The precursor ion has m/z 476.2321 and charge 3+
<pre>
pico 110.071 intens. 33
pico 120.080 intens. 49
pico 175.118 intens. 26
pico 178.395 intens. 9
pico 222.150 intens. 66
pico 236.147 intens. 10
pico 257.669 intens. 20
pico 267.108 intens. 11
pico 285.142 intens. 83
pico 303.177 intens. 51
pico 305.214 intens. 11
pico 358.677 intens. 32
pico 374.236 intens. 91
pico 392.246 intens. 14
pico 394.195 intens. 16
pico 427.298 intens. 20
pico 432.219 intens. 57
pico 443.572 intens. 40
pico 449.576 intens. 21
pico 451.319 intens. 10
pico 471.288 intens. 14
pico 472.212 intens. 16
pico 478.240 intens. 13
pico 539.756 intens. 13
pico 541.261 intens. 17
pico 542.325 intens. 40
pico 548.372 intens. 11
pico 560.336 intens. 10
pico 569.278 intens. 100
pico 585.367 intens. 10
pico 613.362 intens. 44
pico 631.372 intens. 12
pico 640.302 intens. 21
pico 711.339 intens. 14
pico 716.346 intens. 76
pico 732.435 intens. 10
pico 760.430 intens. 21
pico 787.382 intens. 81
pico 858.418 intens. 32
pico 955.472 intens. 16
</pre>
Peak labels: 110.071 imm. H; 120.080 imm. F; 175.118 y1; 267.108 internal HE; 285.142 y4++; 303.177 y2; 305.214 cleaved tag; 358.677 y5++; 394.195 y6++; 432.219 y3; 443.572 precursor-H3PO4+++; 471.288 b2-H3PO4; 472.212 b1; 478.240 y8++; 542.325 b3-H3PO4; 569.278 y4; 613.362 b4-H3PO4; 640.302 b3; 711.339 b4; 716.346 y5; 760.430 b5-H3PO4; 787.382 y6; 955.472 y8
Possible peptides:
- [TMTpro]-S[Phospho]PAAFHEQR (firm, 99%)
PTMs: a TMTpro tag on the N-terminus and phosphorylation on S1
Calculated mass: 1425.6727 Da
Precursor error: +1.3 ppm
Share of listed intensity explained: 70%
Source protein: Myocardin-related transcription factor A (MRTFA, Q969V6)
Residues: 6-14
Order not shown by the fragments: P2-A3

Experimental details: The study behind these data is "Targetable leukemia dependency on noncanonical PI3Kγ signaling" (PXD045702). The sample was sourced from Homo sapiens. Proteolysis was carried out with trypsin. Mass spectrometer: Orbitrap Fusion Lumos. Fragmentation method: HCD.